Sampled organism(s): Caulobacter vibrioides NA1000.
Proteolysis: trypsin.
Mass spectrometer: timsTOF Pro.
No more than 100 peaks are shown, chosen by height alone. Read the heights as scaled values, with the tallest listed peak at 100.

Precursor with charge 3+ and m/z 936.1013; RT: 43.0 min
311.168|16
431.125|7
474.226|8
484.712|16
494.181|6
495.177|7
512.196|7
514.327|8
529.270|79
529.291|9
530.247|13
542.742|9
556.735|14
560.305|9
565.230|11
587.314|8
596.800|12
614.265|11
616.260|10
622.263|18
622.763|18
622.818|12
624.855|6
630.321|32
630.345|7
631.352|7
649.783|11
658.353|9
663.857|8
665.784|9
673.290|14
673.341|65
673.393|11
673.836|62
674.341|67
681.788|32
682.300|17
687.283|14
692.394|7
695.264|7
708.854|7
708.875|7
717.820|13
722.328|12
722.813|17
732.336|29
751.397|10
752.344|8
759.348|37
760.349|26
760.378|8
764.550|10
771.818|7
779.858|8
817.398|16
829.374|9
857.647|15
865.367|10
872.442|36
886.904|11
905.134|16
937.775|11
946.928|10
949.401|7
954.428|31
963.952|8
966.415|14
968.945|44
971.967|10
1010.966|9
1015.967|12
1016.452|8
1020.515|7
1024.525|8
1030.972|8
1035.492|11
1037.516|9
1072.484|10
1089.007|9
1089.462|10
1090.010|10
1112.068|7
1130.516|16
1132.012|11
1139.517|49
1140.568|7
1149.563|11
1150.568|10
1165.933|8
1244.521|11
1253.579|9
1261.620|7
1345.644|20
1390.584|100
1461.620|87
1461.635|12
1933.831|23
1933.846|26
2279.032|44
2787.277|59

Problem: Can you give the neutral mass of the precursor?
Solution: The expression (m/z − 1.00728) × 3 evaluates to 2805.282 Da.

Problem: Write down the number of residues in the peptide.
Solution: 23 residues long.

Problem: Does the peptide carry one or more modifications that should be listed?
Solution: Yes, deamidation on Q18.

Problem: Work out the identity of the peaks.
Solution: y4 = 529.270, y5 = 630.321, y6 = 759.348, y7 = 872.442, y8 = 1035.492, y9 = 1149.563, y11²⁺ = 673.341, y12²⁺ = 708.854, b7 = 865.367, b8 = 966.415, b10²⁺ = 622.263, b11 = 1390.584, b12 = 1461.635, b13²⁺ = 779.858, b14²⁺ = 829.374, b18²⁺ = 1089.007, b19²⁺ = 1139.517, b6-H2O = 732.336, b8-NH3 = 949.401, b9-NH3²⁺ = 556.735, b11-NH3²⁺ = 687.283, b12-NH3²⁺ = 722.813, b17-NH3²⁺ = 1015.967, b19-H2O²⁺ = 1130.516, int. PVNYI = 587.314, b10²⁺ 13C = 622.763, y6 13C = 760.349, y9 13C = 1150.568

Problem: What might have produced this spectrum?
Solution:
1. RYDDTVDTYNFAPVNYIQ[+0.9840]TPQER [99%]

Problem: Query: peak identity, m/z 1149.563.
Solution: That's y9 at m/z 1149.563, in other words the last 9 residues (NYIQTPQER), charge 1+.